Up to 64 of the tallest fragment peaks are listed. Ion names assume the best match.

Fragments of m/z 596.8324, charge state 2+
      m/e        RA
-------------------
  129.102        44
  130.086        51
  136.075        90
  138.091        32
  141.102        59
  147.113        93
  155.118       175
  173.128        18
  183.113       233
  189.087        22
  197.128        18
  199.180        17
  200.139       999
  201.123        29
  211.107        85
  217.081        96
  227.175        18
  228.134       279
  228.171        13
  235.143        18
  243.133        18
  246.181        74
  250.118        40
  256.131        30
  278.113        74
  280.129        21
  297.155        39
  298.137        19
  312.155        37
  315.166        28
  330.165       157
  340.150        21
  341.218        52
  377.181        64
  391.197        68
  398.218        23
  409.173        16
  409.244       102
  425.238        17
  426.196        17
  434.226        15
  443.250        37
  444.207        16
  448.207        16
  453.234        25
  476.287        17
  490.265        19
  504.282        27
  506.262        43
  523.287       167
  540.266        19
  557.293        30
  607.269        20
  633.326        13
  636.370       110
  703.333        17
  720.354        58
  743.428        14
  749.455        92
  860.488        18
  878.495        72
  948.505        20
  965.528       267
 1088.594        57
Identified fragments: [(448.207, "y4"), (965.528, "y8"), (228.134, "b2"), (391.197, "b3"), (860.488, "b7"), (315.166, "y3-H2O"), (948.505, "y8-NH3"), (211.107, "b2-NH3"), (200.139, "a2"), (173.128, "int(SI-CO)"), (183.113, "int(SI-H2O)"), (199.180, "int(LL-CO)"), (201.123, "int(SI)"), (227.175, "int(LL)"), (136.075, "Imm-Y")]
Putative IDs:
1. NIYKLLDSIN, 40%
2. LNIYVPTSSAK, 10%
Different peptides fit this precursor.

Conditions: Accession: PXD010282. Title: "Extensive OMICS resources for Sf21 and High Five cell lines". Organisms in this study: Spodoptera frugiperda and Trichoplusia ni. Experimental condition: strain: Sf21; material: cells; extract: tryptic peptides, high pH reversed-phase prefractionated; method: MaxQuant Andromeda peak list, HCD FTMS. Digested with trypsin. These are deconvoluted peaks, so an ion of higher charge, the precursor included, can appear at its 1+ m/z.